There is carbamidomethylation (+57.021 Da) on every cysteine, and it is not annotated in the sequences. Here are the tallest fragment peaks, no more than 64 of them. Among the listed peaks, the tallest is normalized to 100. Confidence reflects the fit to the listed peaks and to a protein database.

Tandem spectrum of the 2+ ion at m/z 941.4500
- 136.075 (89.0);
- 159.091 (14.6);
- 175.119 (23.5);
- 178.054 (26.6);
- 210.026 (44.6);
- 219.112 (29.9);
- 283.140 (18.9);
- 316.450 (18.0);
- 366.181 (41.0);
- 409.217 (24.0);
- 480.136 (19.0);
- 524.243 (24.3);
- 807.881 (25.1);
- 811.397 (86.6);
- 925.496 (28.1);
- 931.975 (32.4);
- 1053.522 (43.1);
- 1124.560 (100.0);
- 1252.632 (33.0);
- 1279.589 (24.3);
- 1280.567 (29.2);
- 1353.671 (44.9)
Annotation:
136.075  imm Y
175.119  y1
219.112  b2
366.181  b3
409.217  y3
524.243  y4
811.397  y7
1053.522  y9
1124.560  y10
1252.632  y11
1353.671  y12
Best hit: AFFYTQAELSTVDAYR
Chance of being right: 99%
Other contenders: none found
Modifications: none
Theoretical neutral mass: 1880.8945 Da
Explained intensity: 66%
Bonds covered: 10 of 15
Source protein: Enoyl-CoA hydratase domain-containing protein 3, mitochondrial (ech-2, D1MN80)
Position in protein: 239-254
Protein's organism: Caenorhabditis elegans
Observed mass: 1880.885 Da
Stretches of unproven order: A1-F2, E8-L9, S10-V12, A14-Y15

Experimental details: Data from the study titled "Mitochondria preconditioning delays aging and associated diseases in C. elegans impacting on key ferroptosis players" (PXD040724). The sample material stems from Caenorhabditis elegans. Recorded for this sample: material: whole worms; extract: tryptic digest of worm lysate. The digesting enzyme was trypsin. MS used: Q Exactive.